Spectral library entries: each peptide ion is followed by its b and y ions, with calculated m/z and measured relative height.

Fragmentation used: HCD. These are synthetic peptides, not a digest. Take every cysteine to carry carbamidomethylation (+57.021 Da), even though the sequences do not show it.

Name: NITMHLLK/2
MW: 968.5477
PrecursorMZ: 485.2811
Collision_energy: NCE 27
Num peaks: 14
147.113 9 y1
228.134 18 b2
260.197 4 y2
321.194 1 y5^2
329.182 3 b3
371.718 3 y6^2
373.281 4 y3
428.260 9 y7^2
510.340 9 y4
641.380 12 y5
710.365 4 b6
742.428 100 y6
823.449 3 b7
855.512 3 y7

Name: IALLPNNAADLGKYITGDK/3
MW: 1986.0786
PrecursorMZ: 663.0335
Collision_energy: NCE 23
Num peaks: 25
147.113 1 y1
185.128 16 b2
298.213 27 b3
319.161 1 y3
411.297 11 b4
420.209 1 y4
497.782 1 y9^2
590.814 1 y11^2
626.333 1 y12^2
683.354 1 y13^2
696.356 1 y6
740.376 2 y14^2
788.902 100 y15^2
824.451 1 y7
845.444 18 y16^2
863.480 1 b17^2
881.473 1 y8
901.986 25 y17^2
920.994 1 b18^2
937.505 8 y18^2
993.536 1 b10
994.557 1 y9
1109.584 1 y10
1180.621 1 y11
1251.658 1 y12

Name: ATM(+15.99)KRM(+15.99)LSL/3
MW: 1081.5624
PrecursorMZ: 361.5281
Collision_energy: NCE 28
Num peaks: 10
132.102 100 y1
173.092 37 b2
219.134 32 y2
302.665 6 b5^2
432.725 17 b7^2
455.746 17 y7^2
476.241 17 b8^2
479.253 13 y4
506.270 47 y8^2
763.449 8 y6

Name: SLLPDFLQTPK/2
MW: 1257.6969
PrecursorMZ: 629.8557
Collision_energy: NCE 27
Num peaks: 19
147.113 1 y1
201.123 68 b2
244.166 4 y2
314.207 16 b3
345.213 4 y3
367.216 1 y6^2
411.260 1 b4
424.729 1 y7^2
473.256 100 y8^2
529.798 30 y9^2
586.356 4 y5
673.356 1 b6
733.424 8 y6
786.440 1 b7
848.451 7 y7
914.498 1 b8
945.504 92 y8
1015.546 1 b9
1058.588 7 y9

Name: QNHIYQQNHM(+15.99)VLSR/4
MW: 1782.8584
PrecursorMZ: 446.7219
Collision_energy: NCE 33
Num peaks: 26
175.119 41 y1
243.109 6 b2
262.151 93 y2
311.173 5 y5^2
328.661 6 b5^2
375.235 92 y3
379.703 31 y6^2
380.168 42 b3
392.690 3 b6^2
436.724 23 y7^2
474.303 100 y4
493.252 28 b4
500.753 8 y8^2
514.593 6 y12^3
552.607 2 y13^3
564.783 4 y9^2
621.339 37 y5
646.314 18 y10^2
655.788 2 b10^2
656.315 27 b5
702.856 3 y11^2
758.398 11 y6
784.374 5 b6
805.381 3 b13^2
872.441 6 y7
1000.499 4 y8

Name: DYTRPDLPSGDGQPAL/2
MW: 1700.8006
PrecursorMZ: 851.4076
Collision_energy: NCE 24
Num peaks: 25
203.139 3 y2
279.098 1 b2
300.192 100 y3
380.145 1 b3
428.250 1 y4
536.246 10 b4
609.275 1 b11^2
633.299 1 b5
637.786 2 b12^2
657.320 1 y7
701.815 9 b13^2
712.362 1 y14^2
748.326 7 b6
750.342 7 b14^2
785.860 11 b15^2
841.405 15 y9
861.410 29 b7
954.489 1 y10
958.463 2 b8
1045.495 4 b9
1102.516 2 b10
1166.569 3 y12
1217.543 3 b11
1274.565 2 b12
1402.623 32 b13

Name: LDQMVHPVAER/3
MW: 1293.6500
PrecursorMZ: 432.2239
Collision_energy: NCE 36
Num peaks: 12
175.119 23 y1
229.118 6 b2
286.164 6 y5^2
304.162 3 y2
354.693 10 y6^2
357.177 3 b3
375.199 11 y3
474.267 10 y4
571.320 100 y5
708.379 29 y6
807.447 12 y7
938.488 7 y8

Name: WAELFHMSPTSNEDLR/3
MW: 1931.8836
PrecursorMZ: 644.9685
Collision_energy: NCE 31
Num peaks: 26
175.119 20 y1
258.124 27 b2
288.203 100 y2
387.166 5 b3
392.692 5 b6^2
403.230 5 y3
466.228 25 y8^2
500.250 3 b4
501.729 4 b8^2
532.273 13 y4
643.793 27 y11^2
644.295 16 b11^2
646.315 18 y5
647.319 5 b5
717.328 20 y12^2
733.348 36 y6
773.870 14 y13^2
834.395 23 y7
838.391 43 y14^2
873.909 76 y15^2
915.418 4 b7
931.448 84 y8
1002.450 5 b8
1018.480 72 y9
1149.521 38 y10
1286.579 9 y11

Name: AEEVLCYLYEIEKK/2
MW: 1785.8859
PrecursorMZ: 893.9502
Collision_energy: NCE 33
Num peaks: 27
147.113 7 y1
201.087 78 b2
275.208 18 y2
330.130 100 b3
404.250 14 y3
429.198 37 b4
517.334 18 y4
542.282 9 b5
543.297 2 y8^2
623.313 6 y9^2
646.377 17 y5
679.855 8 y10^2
702.313 3 b6
729.389 3 y11^2
793.910 5 y12^2
809.440 29 y6
858.432 1 y13^2
865.376 4 b7
922.524 24 y7
978.460 2 b8
1085.588 33 y8
1141.523 1 b9
1245.618 55 y9
1270.566 1 b10
1358.702 39 y10
1457.771 7 y11
1586.813 3 y12

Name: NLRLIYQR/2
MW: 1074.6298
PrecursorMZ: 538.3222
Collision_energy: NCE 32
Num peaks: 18
175.119 100 y1
228.134 25 b2
249.163 1 b4^2
303.178 12 y2
305.705 1 b5^2
384.235 30 b3
387.237 3 b6^2
424.759 16 y6^2
451.266 3 b7^2
466.241 43 y3
481.301 16 y7^2
497.319 13 b4
579.325 42 y4
610.404 60 b5
692.409 71 y5
773.467 39 b6
848.510 1 y6
901.525 43 b7

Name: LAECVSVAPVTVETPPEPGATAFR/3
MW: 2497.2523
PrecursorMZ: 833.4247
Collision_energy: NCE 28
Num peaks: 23
175.119 4 y1
185.128 6 b2
314.171 5 b3
360.195 4 y7^2
473.243 3 y9^2
474.202 2 b4
494.272 2 y4
521.769 100 y10^2
565.309 2 y5
572.293 5 y11^2
573.270 6 b5
622.331 4 y6
719.383 18 y7
759.371 8 b7
830.408 13 b8
834.933 3 y16^2
848.426 4 y8
945.479 20 y9
1026.529 5 b10
1042.532 71 y10
1127.577 6 b11
1143.579 17 y11
1272.622 5 y12

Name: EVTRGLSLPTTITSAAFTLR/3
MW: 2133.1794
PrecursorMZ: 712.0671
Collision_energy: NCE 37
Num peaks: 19
175.119 20 y1
229.118 5 b2
288.203 8 y2
389.251 9 y3
536.319 21 y4
607.356 31 y5
656.373 4 b6
678.393 31 y6
743.405 30 b7
765.425 60 y7
856.489 92 b8
866.473 100 y8
979.557 19 y9
980.541 10 b19^2
1054.589 10 b10
1080.605 13 y10
1155.637 13 b11
1181.652 6 y11
1278.705 4 y12